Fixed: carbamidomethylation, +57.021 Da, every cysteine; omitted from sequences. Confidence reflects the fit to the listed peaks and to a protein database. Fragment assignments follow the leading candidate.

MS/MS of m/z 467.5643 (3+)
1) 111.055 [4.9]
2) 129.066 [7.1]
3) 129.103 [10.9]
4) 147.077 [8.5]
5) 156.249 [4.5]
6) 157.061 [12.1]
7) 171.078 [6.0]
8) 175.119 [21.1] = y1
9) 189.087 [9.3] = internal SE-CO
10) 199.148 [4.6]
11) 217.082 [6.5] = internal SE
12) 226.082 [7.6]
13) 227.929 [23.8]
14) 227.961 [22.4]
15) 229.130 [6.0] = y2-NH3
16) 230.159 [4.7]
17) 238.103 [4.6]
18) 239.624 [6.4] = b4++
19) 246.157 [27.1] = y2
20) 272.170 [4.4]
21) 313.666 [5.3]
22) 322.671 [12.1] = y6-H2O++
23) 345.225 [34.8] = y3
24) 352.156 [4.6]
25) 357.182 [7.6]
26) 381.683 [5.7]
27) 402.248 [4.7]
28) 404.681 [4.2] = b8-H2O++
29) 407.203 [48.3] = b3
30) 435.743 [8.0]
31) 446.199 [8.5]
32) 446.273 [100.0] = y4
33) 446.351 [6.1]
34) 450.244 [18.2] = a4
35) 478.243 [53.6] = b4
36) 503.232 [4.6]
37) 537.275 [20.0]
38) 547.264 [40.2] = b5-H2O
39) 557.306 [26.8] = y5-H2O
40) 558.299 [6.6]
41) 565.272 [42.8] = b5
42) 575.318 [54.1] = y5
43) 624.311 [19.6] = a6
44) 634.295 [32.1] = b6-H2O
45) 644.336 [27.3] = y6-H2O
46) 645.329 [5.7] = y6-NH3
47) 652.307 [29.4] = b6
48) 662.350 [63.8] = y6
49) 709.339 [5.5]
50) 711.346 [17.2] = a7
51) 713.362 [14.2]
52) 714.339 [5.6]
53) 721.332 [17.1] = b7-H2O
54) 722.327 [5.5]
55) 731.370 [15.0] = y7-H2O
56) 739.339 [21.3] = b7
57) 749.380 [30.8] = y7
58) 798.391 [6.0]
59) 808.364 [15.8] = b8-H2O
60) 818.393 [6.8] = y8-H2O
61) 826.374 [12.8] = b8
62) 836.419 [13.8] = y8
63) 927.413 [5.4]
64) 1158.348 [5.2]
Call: RSYASSSSETVAR
Chance of being right: 99%
Mods: none
Chemical formula: C56H93N19O23
Calculated monoisotopic mass: 1399.6692 Da
Mass error: +1.4 ppm
Intensity explained: 77%
Bond coverage: 10 of 12
Measured neutral mass: 1399.671 Da

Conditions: Species in the dataset: Mus musculus and Heterocephalus glaber. Experimental condition: extract: in-gel tryptic digest. The sample was digested using trypsin. MS instrument: Orbitrap Exploris 480 | fragmentation: HCD.